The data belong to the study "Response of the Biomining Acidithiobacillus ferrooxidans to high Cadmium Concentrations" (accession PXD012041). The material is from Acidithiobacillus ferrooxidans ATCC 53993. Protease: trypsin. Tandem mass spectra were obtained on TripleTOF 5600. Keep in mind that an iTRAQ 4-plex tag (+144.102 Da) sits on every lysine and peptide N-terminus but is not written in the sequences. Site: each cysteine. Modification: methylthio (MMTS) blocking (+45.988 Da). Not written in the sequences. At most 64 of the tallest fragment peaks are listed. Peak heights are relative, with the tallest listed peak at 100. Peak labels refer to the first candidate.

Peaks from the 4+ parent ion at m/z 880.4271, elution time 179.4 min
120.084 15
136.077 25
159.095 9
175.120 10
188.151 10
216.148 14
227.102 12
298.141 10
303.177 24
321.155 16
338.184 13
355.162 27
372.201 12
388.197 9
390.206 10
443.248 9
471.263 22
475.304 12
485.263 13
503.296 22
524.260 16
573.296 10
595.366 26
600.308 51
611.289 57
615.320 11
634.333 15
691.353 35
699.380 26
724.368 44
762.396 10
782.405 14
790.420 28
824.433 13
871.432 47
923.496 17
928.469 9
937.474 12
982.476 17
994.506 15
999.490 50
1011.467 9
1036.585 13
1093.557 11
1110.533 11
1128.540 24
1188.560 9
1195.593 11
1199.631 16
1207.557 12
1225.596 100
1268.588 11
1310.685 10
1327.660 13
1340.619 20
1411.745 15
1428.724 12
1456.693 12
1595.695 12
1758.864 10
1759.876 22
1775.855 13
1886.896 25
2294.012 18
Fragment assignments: 175.120 = y1, 338.184 = y2, 524.260 = y3, 611.289 = y4, 724.368 = y5, 871.432 = y6, 999.490 = y7, 1128.540 = y8, 1225.596 = y9, 1340.619 = y10, 216.148 = b1, 303.177 = b2, 471.263 = b4, 600.308 = b5, 699.380 = b6, 928.469 = b8, 1411.745 = b12, 1758.864 = b15, 1886.896 = b16, 321.155 = y2-NH3, 982.476 = y7-NH3, 1110.533 = y8-H2O, 782.405 = b7-H2O, 188.151 = a1, 227.102 = PE internal, 355.162 = PEQ internal, 136.077 = imm Y, 159.095 = imm W
Call: ASPAEVTQVIRDMSEQYEDPEQFISWYR 99%
PTMs: only the fixed ones; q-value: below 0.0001; From protein: Trigger factor (tig, B7J789); Residues: 357-384
Likely co-fragmented peptide: GTSLMGVFGVGYQYLVNDHLGLR/3 at m/z 880.79, with 390.206 = b3, 595.366 = y5, 634.333 = b5, 691.353 = b6, 790.420 = b7, 824.433 = y7, 923.496 = y8, 994.506 = b9, 1036.585 = y9